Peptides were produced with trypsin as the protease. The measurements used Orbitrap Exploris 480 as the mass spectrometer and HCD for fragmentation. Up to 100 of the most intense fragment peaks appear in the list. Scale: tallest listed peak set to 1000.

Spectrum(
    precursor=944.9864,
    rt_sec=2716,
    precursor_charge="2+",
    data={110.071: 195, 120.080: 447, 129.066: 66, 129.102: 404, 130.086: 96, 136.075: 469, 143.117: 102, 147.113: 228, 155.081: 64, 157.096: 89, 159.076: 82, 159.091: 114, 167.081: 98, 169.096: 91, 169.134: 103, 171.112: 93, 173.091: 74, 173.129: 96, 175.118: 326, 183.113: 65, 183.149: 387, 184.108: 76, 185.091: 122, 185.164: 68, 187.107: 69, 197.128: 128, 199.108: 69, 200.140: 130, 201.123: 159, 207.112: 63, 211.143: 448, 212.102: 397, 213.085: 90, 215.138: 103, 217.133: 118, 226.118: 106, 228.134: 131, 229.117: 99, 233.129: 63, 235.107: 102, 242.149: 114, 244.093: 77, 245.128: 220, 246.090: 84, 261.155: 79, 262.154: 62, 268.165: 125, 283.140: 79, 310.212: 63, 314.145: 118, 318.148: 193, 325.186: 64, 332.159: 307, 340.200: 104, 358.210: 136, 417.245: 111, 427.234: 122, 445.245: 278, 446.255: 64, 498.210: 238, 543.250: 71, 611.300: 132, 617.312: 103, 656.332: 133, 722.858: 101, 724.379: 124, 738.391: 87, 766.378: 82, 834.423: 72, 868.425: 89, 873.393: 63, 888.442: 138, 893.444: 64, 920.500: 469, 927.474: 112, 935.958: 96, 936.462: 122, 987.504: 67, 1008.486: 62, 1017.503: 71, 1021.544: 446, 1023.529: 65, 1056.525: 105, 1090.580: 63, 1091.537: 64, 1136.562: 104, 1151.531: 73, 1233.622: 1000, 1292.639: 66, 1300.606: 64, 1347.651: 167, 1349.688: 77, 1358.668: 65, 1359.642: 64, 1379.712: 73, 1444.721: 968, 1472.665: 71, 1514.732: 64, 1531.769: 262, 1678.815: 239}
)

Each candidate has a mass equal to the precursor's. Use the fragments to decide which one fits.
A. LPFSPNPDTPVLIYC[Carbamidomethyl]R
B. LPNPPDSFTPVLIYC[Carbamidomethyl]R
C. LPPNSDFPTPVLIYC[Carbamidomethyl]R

A - LPFSPNPDTPVLIYC[Carbamidomethyl]R.

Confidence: secure, 99%
Fragment ions:
  175.118 y1
  498.210 y3
  611.300 y4
  724.379 y5
  920.500 y7
  1021.544 y8
  1136.562 y9
  1233.622 y10
  617.312 y10(2+)
  1347.651 y11
  1444.721 y12
  722.858 y12(2+)
  1531.769 y13
  766.378 y13(2+)
  1678.815 y14
  888.442 y15(2+)
  211.143 b2
  358.210 b3
  445.245 b4
  656.332 b6
  868.425 b8
  1514.732 y13-17
  340.200 b3-18
  427.234 b4-18
  183.149 a2
  417.245 a4
  935.958 precursor-18(2+)
  936.462 precursor-17(2+)
  157.096 int(SP-28)
  167.081 int(SP-18)
  169.134 int(PV-28)
  171.112 int(TP-28)
  184.108 int(PN-28)
  185.091 int(SP)
  197.128 int(PV)
  199.108 int(TP)
  207.112 int(FS-28)
  212.102 int(PN)
  213.085 int(PD)
  217.133 int(PF-28)
  235.107 int(FS)
  245.128 int(PF)
  310.212 int(PVL)
  332.159 int(PFS)
  543.250 int(PFSPN)
  120.080 F immonium
  136.075 Y immonium